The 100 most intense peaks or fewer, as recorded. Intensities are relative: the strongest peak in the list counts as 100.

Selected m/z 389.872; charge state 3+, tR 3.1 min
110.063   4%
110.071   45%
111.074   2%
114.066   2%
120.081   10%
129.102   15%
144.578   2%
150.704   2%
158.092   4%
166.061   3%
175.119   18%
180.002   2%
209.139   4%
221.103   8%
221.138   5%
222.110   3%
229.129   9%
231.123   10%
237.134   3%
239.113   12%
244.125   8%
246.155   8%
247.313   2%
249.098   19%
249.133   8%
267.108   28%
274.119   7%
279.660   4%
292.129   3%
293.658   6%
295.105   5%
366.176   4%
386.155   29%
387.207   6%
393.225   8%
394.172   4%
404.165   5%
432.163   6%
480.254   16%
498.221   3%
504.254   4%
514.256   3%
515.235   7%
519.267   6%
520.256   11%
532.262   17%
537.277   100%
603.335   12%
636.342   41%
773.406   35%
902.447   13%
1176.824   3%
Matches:
- KHEHVGSFAR | almost certain
Elemental formula: C51H78N18O14
Explained intensity: 81%
Bonds covered: 9 of 9
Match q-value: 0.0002
Residues whose order the peaks leave open: none
What each peak is: y5 = 537.28, imm(H) = 110.07, y6 = 636.34, y7 = 773.41, int HEH-18 = 386.16, int HE = 267.11, int HE-18 = 249.10, y1 = 175.12, b4 = 532.26, y4 = 480.25, y8 = 902.45, int HE-28 = 239.11, y9^2 = 520.26, imm(F) = 120.08, y2-17 = 229.13, b2-17 = 249.13, y2 = 246.16, y3 = 393.23, int GSF-18 = 274.12, b4-17 = 515.24, y7^2 = 387.21, y5-18 = 519.27, int HEH = 404.17, y1-17 = 158.09, int EHV = 366.18, int HV-28 = 209.14, b4-18 = 514.26, int GSF = 292.13, int HV = 237.13, imm(H) isotope = 111.07

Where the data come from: The protease used was trypsin. Mass spectrometer: Orbitrap Fusion Lumos.